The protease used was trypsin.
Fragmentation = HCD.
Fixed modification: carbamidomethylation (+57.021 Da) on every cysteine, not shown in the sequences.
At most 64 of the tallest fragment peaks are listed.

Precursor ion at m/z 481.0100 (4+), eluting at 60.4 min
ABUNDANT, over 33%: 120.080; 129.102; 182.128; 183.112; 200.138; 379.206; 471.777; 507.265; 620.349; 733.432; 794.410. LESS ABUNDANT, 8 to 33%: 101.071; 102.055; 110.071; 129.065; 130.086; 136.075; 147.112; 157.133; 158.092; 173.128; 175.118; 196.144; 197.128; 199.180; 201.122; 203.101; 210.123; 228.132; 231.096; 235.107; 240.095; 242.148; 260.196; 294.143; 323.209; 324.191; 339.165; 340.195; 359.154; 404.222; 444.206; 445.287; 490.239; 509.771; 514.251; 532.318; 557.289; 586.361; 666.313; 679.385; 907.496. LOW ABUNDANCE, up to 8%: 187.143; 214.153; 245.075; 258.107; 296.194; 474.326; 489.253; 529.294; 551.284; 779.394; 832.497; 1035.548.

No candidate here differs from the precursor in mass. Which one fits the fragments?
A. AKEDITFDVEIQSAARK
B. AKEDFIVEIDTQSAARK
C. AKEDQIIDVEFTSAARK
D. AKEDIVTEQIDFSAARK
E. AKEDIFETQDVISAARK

Answer: D

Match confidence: 90%
Ions assigned:
mz,ion
101.07,imm Q
102.06,imm E
120.08,imm F
129.10,y1-H2O
130.09,y1-NH3
147.11,y1
182.13,b2-H2O
183.11,b2-NH3
200.14,b2
340.20,y6²⁺
359.15,int TEQ
379.21,b7²⁺
444.21,b4
445.29,y4
509.77,y9-NH3²⁺
529.29,a5
532.32,y5
557.29,b5
679.39,y6
794.41,y7
907.50,y8
1035.55,y9